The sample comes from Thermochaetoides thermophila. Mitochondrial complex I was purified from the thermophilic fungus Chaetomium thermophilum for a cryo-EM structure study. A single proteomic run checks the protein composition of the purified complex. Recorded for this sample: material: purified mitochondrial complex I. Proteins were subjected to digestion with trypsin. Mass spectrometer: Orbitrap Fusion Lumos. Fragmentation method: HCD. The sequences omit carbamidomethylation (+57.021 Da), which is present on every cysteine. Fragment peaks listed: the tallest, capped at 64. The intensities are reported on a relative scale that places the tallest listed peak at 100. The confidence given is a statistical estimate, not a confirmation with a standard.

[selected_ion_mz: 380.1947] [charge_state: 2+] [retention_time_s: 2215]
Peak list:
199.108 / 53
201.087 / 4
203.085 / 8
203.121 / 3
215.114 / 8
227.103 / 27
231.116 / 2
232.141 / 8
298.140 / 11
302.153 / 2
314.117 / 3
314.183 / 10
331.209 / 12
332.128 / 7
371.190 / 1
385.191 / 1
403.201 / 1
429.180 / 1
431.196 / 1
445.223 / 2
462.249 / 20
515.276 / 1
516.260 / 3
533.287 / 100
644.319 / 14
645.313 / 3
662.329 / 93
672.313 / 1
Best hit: PEAMVGR
Probability correct: 0.99
Molecular formula: C31H54N10O10S; Precursor mass error: +0.4 ppm; Cleavages seen: 5 of 6; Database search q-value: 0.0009; Protein: NADH dehydrogenase (Ubiquinone)-like protein (CTHT_0000410, G0RXU4); Residues: 34-40; Organism: Chaetomium thermophilum; Precursor neutral mass: 758.375 Da; Termini: one end was not made by the enzyme; Residues whose order the peaks leave open: G6-R7
Peak assignments: 199.108 is a2, 201.087 is int EA, 203.085 is int AM, 203.121 is int MV-CO, 215.114 is y2-NH3, 227.103 is b2, 231.116 is int MV, 232.141 is y2, 298.140 is b3, 302.153 is int AMV, 314.117 is int EAM-H2O, 314.183 is y3-NH3, 331.209 is y3, 332.128 is int EAM, 371.190 is p-H2O++, 429.180 is b4, 431.196 is int EAMV, 445.223 is y4-NH3, 462.249 is y4, 516.260 is y5-NH3, 533.287 is y5, 644.319 is y6-H2O, 662.329 is y6